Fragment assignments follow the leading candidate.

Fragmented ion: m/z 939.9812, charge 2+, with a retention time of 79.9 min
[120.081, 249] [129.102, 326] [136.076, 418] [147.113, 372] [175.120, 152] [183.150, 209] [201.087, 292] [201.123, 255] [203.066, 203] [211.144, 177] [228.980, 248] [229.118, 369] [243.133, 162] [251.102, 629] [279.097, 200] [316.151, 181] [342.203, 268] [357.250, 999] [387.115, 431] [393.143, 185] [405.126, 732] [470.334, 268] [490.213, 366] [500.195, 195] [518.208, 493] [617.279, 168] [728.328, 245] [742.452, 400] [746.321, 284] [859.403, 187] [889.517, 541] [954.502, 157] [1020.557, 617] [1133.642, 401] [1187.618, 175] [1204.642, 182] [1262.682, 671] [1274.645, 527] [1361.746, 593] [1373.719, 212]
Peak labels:
- immonium F, 120.081
- y1-H2O, 129.102
- y1, 147.113
- int LP-CO, 183.150
- int DI-CO, 201.123
- b2, 203.066
- int LP, 211.144
- int DI, 229.118
- int EL, 243.133
- int SDI, 316.151
- int IVE, 342.203
- y3, 357.250
- b4-H2O, 387.115
- b4, 405.126
- y4, 470.334
- a5, 490.213
- b5-H2O, 500.195
- b5, 518.208
- b6, 617.279
- y7, 742.452
- b7, 746.321
- b8, 859.403
- y8, 889.517
- y9, 1020.557
- y10, 1133.642
- y11, 1262.682
- y12, 1361.746
Candidates: {"N(deam)SSDIVELMFGSQLPIK": "98%"}
Chemical formula: C83H135N19O28S
Calculated monoisotopic mass: 1877.9445 Da
Bonds covered: 11 of 16
Observed mass: 1877.948 Da

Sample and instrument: Sample details: organism: Metallosphaera javensis and Candidatus Micrarchaeota ARM-1; material: whole cells; treatment: co-culture with symbiont ARM-1. Digestion: trypsin. MS instrument: Orbitrap Exploris 480 | fragmentation: HCD.